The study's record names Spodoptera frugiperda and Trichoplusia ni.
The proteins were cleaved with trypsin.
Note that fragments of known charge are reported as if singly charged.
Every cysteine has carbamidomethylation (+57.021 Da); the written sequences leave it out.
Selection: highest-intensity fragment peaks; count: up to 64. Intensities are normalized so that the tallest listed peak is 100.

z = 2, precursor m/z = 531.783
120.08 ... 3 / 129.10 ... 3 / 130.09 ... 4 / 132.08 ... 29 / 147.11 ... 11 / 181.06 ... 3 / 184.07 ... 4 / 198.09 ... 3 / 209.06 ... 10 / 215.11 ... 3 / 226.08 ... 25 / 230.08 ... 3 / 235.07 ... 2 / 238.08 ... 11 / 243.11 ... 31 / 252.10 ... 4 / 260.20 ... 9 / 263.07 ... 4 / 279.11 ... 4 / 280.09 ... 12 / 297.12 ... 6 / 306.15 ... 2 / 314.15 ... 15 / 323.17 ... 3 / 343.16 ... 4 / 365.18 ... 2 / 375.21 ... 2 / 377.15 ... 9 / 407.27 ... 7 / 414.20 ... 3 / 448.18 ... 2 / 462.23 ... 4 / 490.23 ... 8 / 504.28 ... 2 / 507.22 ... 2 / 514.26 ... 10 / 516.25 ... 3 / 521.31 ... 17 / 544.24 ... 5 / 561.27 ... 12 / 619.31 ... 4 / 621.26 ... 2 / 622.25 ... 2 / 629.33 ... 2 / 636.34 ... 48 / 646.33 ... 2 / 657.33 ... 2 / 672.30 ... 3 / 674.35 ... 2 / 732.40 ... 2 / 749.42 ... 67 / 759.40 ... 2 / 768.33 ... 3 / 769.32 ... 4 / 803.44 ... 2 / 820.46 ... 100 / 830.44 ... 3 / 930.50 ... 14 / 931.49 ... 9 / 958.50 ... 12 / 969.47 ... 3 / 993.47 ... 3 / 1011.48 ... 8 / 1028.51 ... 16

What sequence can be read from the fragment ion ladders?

The precursor, m/z 531.783 with charge state 2+, has neutral mass 1061.551 Da.

From a start of water plus a proton (19.018), the y ions read from the C-terminal end:
y1 147.11: +128.09 = K
y2 260.20: +113.09 = L/I
y3 407.27: +147.07 = F
y4 521.31: +114.04 = N
y5 636.34: +115.03 = D
y6 749.42: +113.08 = L/I
y7 820.46: +71.04 = A
Going from the last y ion to the whole peptide (MH+): 242.10 = perhaps N + Q (order unknown)

b series | from N-terminus | start H+ (1.007):
b2 243.11: +242.10 = perhaps N + Q (order unknown)
b3 314.15: +71.04 = A

Putting the steps together: [242.10]ALDNFLK. This is not a full sequence. L = Leu or Ile.

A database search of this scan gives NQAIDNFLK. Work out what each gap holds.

NQ accounts for the 242.10 gap (calc. 242.102).
Peptide mass: 1061.551 Da (calculated).

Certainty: very high, 99%
Explained peaks: [(120.08, "immonium F"), (129.10, "y1-H2O"), (130.09, "y1-NH3"), (147.11, "y1"), (215.11, "a2"), (226.08, "b2-NH3"), (230.08, "DN internal"), (243.11, "b2"), (260.20, "y2"), (297.12, "b3-NH3"), (314.15, "b3"), (343.16, "IDN internal"), (377.15, "DNF internal"), (407.27, "y3"), (414.20, "AIDN internal"), (490.23, "IDNF internal"), (504.28, "y4-NH3"), (521.31, "y4"), (619.31, "y5-NH3"), (636.34, "y5"), (732.40, "y6-NH3"), (749.42, "y6"), (803.44, "y7-NH3"), (820.46, "y7"), (930.50, "y8-H2O"), (931.49, "y8-NH3")]